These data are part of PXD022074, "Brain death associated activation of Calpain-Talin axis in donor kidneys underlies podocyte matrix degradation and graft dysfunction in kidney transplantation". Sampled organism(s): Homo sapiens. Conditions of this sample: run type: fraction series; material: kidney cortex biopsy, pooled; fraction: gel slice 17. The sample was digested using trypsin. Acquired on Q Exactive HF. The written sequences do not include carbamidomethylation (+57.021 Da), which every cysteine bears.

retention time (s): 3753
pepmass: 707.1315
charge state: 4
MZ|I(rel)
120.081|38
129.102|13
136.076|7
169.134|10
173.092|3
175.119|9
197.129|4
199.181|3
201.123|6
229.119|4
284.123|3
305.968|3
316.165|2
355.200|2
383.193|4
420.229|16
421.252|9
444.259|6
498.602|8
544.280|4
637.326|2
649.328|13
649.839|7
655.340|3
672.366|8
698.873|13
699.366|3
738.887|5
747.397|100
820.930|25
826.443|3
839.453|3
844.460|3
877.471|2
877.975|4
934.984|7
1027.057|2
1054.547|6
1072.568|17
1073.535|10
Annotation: 120.08: immonium F, 169.13: int(PV-CO), 173.09: a2, 175.12: y1, 197.13: int(PV), 201.12: int(TV), 229.12: int(ID), 284.12: b3-H2O, 316.17: int(PFA), 383.19: b4-H2O, 420.23: y6^2+, 421.25: y3, 444.26: int(KPFA), 498.60: y12^3+, 544.28: int(PFAID), 649.33: y10^2+, 655.34: int(PVTNKD), 698.87: y11^2+, 738.89: y12-NH3^2+, 747.40: y12^2+, 820.93: y13^2+, 826.44: b8-H2O, 839.45: y6, 844.46: b8, 877.47: y14^2+, 877.98: y14^2+ isotope, 934.98: y15^2+, 1027.06: y17^2+, 1054.55: b10-H2O, 1072.57: b10
Best hit: EATVKPFAIDIFPVTNKDFRDFVR
Estimated probability: 0.90
PTMs: none
Formula: C132H201N33O36
Precursor error: +2.0 ppm
Cleavages seen: 11 of 23
Source protein: Inactive C-alpha-formylglycine-generating enzyme 2 (SUMF2, Q8NBJ7)
Location: 56-79
Order taken from the database: E1-F7, T15-D18, F19-D21, F22-V23